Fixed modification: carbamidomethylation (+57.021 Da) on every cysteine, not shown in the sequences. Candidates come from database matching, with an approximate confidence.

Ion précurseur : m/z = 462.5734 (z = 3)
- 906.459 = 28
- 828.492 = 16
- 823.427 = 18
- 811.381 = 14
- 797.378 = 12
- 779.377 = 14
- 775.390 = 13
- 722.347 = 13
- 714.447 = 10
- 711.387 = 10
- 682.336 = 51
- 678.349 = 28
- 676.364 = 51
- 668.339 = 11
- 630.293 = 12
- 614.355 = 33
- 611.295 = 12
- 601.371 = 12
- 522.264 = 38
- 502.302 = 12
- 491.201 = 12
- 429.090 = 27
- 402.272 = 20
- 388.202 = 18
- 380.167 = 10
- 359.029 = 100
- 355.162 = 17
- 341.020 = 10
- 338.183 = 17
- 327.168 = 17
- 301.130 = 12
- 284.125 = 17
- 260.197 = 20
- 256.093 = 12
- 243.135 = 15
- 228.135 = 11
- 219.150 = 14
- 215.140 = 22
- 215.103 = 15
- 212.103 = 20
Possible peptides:
* AATVHYEPDAALK 90%
Error: -0.2 ppm; Intensity explained: 18%; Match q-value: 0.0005; From protein: glutathione transferase (LOC113513243, A0ABM3MUR4); Position in protein: 102-114; Organism: Galleria mellonella; Order not shown by the fragments: A1-V4, Y6-E7, P8-D9, L12-K13
Peak assignments:
| m/z | ion |
|---|---|
| 260.197 | y2+ |
| 402.272 | y4+ |
| 522.264 | y9++ |
| 611.295 | b12-H2O++ |
| 614.355 | y6+ |
| 906.459 | y8+ |

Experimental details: Sample source (organism): Galleria mellonella. The sample: material: saliva; time: larva; medium: beeswax. The digest was prepared with trypsin. These spectra were measured on Q Exactive HF.